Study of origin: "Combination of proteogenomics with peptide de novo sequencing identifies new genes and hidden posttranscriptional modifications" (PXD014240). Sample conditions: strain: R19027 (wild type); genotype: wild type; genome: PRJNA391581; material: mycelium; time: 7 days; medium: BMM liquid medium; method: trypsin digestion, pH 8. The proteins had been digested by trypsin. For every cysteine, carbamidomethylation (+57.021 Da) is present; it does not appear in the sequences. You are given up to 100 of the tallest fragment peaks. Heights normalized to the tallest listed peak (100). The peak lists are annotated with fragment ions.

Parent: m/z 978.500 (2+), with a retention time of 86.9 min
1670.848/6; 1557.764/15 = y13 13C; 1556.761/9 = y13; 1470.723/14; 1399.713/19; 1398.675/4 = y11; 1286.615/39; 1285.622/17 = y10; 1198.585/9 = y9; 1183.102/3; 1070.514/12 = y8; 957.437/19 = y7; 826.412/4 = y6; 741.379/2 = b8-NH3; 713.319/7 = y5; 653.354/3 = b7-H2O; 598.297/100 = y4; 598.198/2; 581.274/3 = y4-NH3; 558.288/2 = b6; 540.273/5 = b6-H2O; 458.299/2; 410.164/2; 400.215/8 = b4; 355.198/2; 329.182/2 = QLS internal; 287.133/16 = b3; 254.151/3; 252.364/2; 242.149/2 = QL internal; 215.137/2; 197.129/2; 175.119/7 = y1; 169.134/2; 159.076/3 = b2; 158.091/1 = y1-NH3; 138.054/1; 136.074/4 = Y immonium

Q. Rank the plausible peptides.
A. TGQLSALSQLMLDPYYR
P(correct): 0.99
Other contenders: none in contention